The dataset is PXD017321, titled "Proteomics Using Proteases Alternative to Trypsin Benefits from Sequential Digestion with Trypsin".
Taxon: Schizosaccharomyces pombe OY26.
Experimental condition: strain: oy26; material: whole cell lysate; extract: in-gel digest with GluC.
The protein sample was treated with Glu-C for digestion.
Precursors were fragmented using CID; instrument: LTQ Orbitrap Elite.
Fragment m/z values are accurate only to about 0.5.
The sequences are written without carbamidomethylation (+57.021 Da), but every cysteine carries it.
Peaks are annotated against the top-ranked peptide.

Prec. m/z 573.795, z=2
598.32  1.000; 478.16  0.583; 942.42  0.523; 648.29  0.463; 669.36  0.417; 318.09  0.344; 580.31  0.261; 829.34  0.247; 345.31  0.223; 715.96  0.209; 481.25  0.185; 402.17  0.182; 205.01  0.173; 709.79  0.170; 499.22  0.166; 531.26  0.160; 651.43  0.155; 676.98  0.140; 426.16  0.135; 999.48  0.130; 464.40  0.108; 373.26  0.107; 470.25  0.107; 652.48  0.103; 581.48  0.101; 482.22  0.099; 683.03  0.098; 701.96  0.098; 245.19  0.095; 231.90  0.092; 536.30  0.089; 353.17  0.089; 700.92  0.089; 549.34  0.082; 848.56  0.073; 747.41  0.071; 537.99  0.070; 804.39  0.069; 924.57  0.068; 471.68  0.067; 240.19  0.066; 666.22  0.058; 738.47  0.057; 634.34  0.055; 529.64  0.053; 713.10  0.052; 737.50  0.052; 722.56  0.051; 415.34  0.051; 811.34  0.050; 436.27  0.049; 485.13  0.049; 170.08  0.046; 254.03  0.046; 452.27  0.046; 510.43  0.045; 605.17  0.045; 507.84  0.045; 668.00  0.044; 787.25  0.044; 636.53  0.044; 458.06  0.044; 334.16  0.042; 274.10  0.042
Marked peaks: 598.32: b6, 478.16: y4, 942.42: b9, 648.29: y6, 669.36: b7, 318.09: y3, 580.31: b6-H2O, 829.34: b8, 481.25: b5-H2O, 205.01: y2, 499.22: b5, 531.26: y5-H2O, 651.43: b7-H2O, 999.48: b10, 581.48: b6-H2O isotope, 747.41: y7, 924.57: b9-H2O, 811.34: b8-H2O
Hits: {"QGLTVVACIGE": 0.99}
Modifications: only the fixed ones; Molecular formula: C48H83N13O17S; Calculated mass: 1145.5751 Da; Backbone bonds with an ion: 7 of 10; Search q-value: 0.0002; Measured neutral mass: 1145.575 Da; Order not shown by the fragments: Q1-T4